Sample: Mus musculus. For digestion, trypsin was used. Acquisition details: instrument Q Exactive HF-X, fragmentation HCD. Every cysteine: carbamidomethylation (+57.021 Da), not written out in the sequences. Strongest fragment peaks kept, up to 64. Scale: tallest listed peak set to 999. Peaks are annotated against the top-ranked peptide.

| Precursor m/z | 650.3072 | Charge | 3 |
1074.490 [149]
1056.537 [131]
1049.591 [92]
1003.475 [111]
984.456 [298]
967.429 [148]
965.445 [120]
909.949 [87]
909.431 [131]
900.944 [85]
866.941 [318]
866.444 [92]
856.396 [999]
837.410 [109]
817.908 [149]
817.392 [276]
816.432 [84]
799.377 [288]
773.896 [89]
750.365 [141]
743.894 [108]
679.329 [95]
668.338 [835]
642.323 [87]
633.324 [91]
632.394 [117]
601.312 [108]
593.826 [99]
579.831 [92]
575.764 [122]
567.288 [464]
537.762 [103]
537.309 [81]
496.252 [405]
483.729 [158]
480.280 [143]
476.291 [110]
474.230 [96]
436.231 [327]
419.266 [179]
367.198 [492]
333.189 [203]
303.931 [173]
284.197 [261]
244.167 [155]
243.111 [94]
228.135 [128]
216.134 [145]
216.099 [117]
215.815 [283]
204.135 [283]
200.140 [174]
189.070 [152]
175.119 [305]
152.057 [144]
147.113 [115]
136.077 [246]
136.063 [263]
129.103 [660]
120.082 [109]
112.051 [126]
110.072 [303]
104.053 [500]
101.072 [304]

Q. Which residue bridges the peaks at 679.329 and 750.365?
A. The spacing of 71.036 matches alanine (A), whose residue mass is 71.037.

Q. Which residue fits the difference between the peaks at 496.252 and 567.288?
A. The residue mass of alanine (A) is 71.037, which matches the gap of 71.036.

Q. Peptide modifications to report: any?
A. No, there is none to report.

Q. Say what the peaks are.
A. 175.12: y1; 333.19: y3; 496.25: y4; 567.29: y5; 668.34: y6; 799.38: y7; 856.40: y8; 984.46: y9; 909.43: y17(2+); 189.07: b2; 679.33: b6; 750.37: b7; 965.45: b9; 575.76: b11(2+); 967.43: y9-NH3; 483.73: y9-H2O(2+); 474.23: b9-H2O(2+); 216.10: int. TN; 101.07: imm(Q); 104.05: imm(M); 120.08: imm(F); 136.08: imm(Y)

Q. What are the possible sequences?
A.
1. MGTNKFASQQGMTAYGTR (99%)

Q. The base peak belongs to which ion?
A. The ion at m/z 856.396 is y8, corresponding to the last 8 residues (GMTAYGTR), charge 1+.

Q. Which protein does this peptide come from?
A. Calponin-1 (Cnn1, Q08091), residues 168 to 185.

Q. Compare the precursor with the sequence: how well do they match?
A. theoretical_mz=650.3050; error=+3.4 ppm.